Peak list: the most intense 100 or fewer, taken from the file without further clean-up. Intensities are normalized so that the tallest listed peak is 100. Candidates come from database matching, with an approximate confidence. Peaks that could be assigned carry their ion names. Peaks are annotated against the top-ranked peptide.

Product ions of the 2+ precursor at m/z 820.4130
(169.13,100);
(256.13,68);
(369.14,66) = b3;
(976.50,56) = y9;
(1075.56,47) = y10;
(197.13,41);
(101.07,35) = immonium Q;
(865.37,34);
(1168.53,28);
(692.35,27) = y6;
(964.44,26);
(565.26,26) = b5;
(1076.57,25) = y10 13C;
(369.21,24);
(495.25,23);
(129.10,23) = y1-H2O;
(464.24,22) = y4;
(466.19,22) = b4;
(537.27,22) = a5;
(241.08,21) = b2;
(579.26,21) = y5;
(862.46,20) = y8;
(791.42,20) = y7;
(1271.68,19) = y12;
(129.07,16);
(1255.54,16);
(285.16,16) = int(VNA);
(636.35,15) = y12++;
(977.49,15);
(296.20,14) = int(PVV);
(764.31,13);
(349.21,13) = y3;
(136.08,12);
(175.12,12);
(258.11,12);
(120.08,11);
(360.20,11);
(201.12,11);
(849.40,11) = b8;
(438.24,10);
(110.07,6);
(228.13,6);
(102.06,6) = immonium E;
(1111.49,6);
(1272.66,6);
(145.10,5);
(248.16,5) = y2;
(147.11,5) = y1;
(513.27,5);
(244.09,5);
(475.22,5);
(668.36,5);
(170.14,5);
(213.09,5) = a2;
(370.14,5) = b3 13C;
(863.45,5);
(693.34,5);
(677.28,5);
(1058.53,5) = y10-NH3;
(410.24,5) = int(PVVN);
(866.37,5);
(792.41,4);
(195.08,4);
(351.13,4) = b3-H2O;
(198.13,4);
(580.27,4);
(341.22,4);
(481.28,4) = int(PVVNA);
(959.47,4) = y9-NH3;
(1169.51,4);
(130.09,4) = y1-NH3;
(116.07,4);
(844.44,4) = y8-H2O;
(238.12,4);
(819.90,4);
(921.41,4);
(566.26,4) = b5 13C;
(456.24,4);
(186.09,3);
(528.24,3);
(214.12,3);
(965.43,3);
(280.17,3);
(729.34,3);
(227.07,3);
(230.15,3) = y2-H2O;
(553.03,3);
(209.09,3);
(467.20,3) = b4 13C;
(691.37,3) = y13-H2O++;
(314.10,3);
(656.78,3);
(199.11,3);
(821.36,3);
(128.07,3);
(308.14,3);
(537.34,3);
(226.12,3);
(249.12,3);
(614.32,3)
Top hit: (pyro)-QEQPVVNAVIDDTTK, very high
Mods: cyclisation to pyroglutamate on the N-terminus
Formula: C70H114N18O27
Share of listed intensity explained: 48%
Bonds covered: 13 of 14
Protein: Dihydrolipoyllysine-residue succinyltransferase component of 2-oxoglutarate dehydrogenase complex, mitochondrial (DLST, P36957)
Order not fixed by the main ion series: Q1-E2

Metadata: The sample was obtained from Homo sapiens. Sample details: run type: fraction series; material: post-mortem brain tissue; clinical group: dementia; fraction: ERLIC fraction 18. Fragmentation type: HCD.